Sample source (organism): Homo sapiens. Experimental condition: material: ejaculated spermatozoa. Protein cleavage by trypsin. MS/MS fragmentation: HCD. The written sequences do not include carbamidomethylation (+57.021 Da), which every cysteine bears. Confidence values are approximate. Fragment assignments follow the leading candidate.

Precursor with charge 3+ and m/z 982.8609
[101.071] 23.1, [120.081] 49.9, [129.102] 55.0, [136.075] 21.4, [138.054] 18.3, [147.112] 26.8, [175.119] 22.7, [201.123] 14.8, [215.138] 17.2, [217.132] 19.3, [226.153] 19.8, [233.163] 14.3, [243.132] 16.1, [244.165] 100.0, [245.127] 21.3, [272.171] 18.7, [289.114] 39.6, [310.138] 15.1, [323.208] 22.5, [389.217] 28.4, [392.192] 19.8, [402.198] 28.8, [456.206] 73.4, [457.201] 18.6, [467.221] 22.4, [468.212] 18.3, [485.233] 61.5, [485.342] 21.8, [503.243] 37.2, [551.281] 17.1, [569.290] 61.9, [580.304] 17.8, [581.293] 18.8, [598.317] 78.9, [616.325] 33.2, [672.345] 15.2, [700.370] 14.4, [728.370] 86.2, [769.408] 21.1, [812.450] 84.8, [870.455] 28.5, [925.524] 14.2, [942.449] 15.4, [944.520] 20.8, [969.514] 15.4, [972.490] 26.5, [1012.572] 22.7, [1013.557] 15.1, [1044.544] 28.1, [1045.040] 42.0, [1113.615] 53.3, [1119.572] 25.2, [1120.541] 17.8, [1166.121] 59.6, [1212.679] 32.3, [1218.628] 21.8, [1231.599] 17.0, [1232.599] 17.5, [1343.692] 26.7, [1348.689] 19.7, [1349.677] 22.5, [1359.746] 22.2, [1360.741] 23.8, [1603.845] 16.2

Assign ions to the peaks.
147.112 y_1+; 244.165 y_2+; 485.342 y_4+; 812.450 y_7+; 925.524 y_8+; 1012.572 y_9+; 1113.615 y_10+; 1212.679 y_11+; 1359.746 y_12+; 1603.845 y_14+; 1166.121 y_20++; 289.114 b_3+; 402.198 b_4+; 503.243 b_5+; 616.325 b_6+; 1343.692 b_12+; 672.345 b_12++; 1231.599 b_22++; 129.102 y_1-H2O+; 226.153 y_2-H2O+; 485.233 b_5-H2O+; 598.317 b_6-H2O+; 201.123 internal VT; 215.138 internal LT; 217.132 internal PF-CO; 245.127 internal PF; 323.208 internal PPK; 389.217 internal PKY; 392.192 internal PFF; 456.206 internal PDDK; 569.290 internal PDDKI; 728.370 internal PPKYNQ; 101.071 imm(Q); 120.081 imm(F); 136.075 imm(Y); 1360.741 y_12+ isotope

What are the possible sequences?
SSNLTLPPKYNQPFFVTSLPDDKIPK, probability 99%

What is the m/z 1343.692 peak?
m/z 1343.692 is assigned as b_12+, that is, the first 12 residues (SSNLTLPPKYNQ), charge 1+.